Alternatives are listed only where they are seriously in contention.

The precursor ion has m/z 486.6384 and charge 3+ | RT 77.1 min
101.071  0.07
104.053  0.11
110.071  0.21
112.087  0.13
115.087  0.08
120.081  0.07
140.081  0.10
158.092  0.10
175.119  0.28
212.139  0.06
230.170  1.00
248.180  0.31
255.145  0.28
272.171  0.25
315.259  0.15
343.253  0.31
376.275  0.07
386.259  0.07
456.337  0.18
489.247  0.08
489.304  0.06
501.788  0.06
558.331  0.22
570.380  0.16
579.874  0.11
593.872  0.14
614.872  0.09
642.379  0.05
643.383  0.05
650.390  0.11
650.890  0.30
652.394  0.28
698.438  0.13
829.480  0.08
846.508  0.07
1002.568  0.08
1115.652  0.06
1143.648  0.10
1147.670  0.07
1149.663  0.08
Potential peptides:
  [TMT6plex]-IINQMK[TMT6plex]PR | 99%
Modified residues: a TMT 6/10/11-plex tag on the N-terminus and a TMT 6/10/11-plex tag on K6
Calculated mass: 1456.8954 Da
Share of listed intensity explained: 62%
Bonds covered: 7 of 7
Organism: Mus musculus
Annotation:
101.071  0.07 (imm(Q))
104.053  0.11 (imm(M))
110.071  0.21 (?)
112.087  0.13 (imm(R-NH3))
115.087  0.08 (?)
120.081  0.07 (?)
140.081  0.10 (?)
158.092  0.10 (y1-NH3)
175.119  0.28 (y1)
212.139  0.06 (?)
230.170  1.00 (intact tag)
248.180  0.31 (?)
255.145  0.28 (y2-NH3)
272.171  0.25 (y2)
315.259  0.15 (a1)
343.253  0.31 (b1)
376.275  0.07 (?)
386.259  0.07 (?)
456.337  0.18 (b2)
489.247  0.08 (?)
489.304  0.06 (int MK[TMT6plex])
501.788  0.06 (y6++)
558.331  0.22 (y7++)
570.380  0.16 (b3)
579.874  0.11 (?)
593.872  0.14 (b6++)
614.872  0.09 (?)
642.379  0.05 (?)
643.383  0.05 (?)
650.390  0.11 (?)
650.890  0.30 (?)
652.394  0.28 (?)
698.438  0.13 (b4)
829.480  0.08 (b5)
846.508  0.07 (?)
1002.568  0.08 (y6)
1115.652  0.06 (y7)
1143.648  0.10 (?)
1147.670  0.07 (?)
1149.663  0.08 (?)

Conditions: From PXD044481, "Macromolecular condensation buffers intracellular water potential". Species: Mus musculus. Conditions of this sample: material: primary lung fibroblasts; tmt channels: control, hypoosmotic, hyperosmotic, low temperature, high temperature (duplicates) mixed in one run. Proteins were digested with trypsin. MS/MS on Q Exactive, fragmentation by HCD.